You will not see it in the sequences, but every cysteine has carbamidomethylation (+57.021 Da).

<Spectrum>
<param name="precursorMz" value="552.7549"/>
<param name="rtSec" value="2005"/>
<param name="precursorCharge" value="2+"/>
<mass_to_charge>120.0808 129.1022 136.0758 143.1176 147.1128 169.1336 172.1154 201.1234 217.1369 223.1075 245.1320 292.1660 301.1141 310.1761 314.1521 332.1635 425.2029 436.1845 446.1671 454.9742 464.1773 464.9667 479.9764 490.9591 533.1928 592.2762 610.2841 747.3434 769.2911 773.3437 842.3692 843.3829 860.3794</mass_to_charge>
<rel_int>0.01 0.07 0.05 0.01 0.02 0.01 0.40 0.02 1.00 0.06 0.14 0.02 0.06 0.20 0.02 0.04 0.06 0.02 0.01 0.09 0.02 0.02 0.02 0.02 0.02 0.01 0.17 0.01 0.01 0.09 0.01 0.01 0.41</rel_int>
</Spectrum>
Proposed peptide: MISYGGADYK [99%]
Chemical formula: C49H73N11O16S
Monoisotopic mass: 1103.4957 Da
Backbone bonds with an ion: 6 of 9
From protein: Programmed cell death 1 ligand 1 (CD274, Q9NZQ7)
Residues: 115-124
Protein's organism: Homo sapiens
Explained peaks: 147.1128 -> y1; 310.1761 -> y2; 425.2029 -> y3; 610.2841 -> y6; 773.3437 -> y7; 860.3794 -> y8; 245.1320 -> b2; 332.1635 -> b3; 129.1022 -> y1-H2O; 292.1660 -> y2-H2O; 592.2762 -> y6-H2O; 842.3692 -> y8-H2O; 314.1521 -> b3-H2O; 217.1369 -> a2; 201.1234 -> int. IS; 301.1141 -> int. GGAD; 136.0758 -> imm(Y)

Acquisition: Derived from Homo sapiens. The method of fragmentation was HCD.